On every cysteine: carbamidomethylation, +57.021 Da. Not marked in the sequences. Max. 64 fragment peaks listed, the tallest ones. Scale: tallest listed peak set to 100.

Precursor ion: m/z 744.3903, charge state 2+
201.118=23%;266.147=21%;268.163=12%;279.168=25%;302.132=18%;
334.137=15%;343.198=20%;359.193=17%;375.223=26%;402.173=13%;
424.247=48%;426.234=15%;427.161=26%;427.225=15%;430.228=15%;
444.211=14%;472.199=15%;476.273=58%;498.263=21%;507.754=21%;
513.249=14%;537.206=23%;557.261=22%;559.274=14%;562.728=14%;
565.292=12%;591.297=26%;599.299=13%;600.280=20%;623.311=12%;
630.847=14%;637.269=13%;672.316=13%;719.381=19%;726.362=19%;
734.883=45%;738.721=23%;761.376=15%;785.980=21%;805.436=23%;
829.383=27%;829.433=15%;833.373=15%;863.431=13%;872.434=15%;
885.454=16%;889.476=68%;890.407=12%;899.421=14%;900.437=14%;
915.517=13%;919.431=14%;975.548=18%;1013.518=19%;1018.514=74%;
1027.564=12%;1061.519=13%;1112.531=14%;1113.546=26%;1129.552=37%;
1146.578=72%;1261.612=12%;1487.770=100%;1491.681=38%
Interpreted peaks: 375.223 = y3 +N[+0.9840]IK, 476.273 = y4 +T, 889.476 = y7 +WNL, 1018.514 = y8 +E, 1146.578 = y9 +Q, 599.299 = b5, 899.421 = b7 +WN, 1113.546 = b9 +LT, 343.198 = y6-H2O 2+, 872.434 = y7-NH3, 1129.552 = y9-NH3, 1487.770 = parent
Top candidate: EVIQEWNLTN[+0.9840]IK (prob. 80%)
Observed mass: 1486.766 Da

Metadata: The sample was taken from Homo sapiens. Digestion enzyme: trypsin. Source instrument: timsTOF Pro. Fragment peaks have been charge-reduced to 1+ wherever their charge could be determined.